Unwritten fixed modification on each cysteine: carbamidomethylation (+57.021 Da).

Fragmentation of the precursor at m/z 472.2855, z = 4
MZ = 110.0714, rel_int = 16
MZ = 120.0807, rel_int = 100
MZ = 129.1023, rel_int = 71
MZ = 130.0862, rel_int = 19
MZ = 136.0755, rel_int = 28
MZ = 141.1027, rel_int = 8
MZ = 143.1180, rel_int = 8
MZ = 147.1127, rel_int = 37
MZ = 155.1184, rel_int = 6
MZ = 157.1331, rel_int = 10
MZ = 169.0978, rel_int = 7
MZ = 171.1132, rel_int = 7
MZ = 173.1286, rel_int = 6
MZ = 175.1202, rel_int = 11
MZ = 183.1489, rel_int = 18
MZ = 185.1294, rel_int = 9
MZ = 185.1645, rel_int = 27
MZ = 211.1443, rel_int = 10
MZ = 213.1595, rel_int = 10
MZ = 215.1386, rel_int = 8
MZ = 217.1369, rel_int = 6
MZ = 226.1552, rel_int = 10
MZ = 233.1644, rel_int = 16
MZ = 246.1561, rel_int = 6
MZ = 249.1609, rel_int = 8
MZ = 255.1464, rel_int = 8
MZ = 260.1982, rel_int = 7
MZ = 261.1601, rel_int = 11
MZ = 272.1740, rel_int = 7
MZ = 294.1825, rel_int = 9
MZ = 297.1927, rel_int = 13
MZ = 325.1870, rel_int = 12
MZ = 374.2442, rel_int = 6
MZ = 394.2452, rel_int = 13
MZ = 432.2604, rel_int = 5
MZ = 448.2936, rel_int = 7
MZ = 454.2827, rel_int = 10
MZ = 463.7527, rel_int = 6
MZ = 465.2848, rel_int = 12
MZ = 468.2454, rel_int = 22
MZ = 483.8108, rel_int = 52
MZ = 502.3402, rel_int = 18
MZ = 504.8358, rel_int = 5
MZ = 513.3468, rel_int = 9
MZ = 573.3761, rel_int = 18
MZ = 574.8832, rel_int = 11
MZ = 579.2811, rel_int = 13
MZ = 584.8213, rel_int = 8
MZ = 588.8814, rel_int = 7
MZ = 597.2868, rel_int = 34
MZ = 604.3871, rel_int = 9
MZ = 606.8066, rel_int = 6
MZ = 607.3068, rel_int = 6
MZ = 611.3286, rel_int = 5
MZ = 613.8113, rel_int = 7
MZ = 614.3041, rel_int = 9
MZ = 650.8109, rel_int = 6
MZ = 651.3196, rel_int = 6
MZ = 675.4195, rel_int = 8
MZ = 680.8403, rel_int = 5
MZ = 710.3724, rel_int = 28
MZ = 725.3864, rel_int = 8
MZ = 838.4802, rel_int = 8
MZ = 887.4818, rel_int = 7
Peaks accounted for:
ion	m/z
y1	147.1127
y2	294.1825
y4	468.2454
y5	597.2868
y6	710.3724
b4	502.3402
b5	573.3761
b8²⁺	448.2936
b9²⁺	483.8108
b11²⁺	588.8814
y1-H2O	129.1023
y1-NH3	130.0862
y5-H2O	579.2811
internal AP-CO	141.1027
internal LA-CO	157.1331
internal AP	169.0978
internal PI-CO	183.1489
internal LA	185.1294
internal PI	211.1443
internal PK	226.1552
internal LF-CO	233.1644
internal LF	261.1601
internal APK	297.1927
internal LFL	374.2442
internal APKP	394.2452
immonium F	120.0807
Leading candidate: KLFLAPKPAPILESSFK
P(correct): 99%
Mods: none
Chemical formula: C92H148N20O22
Precursor mass error: +2.7 ppm
From protein: AP-3 complex subunit beta-2 (Ap3b2, Q9JME5)
Measured neutral mass: 1885.113 Da
Residues the ladder does not order: K1-L4, P6-P8, P10-I11

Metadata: Species listed for the study: Homo sapiens and Mus musculus. Recorded for this sample: strain: C57BL/6; material: cerebellum; genotype: Sacs knockout; extract: whole tissue lysate (8 M urea); method: Orbitrap Exploris 480. Digest: trypsin. MS2 fragmentation method: HCD.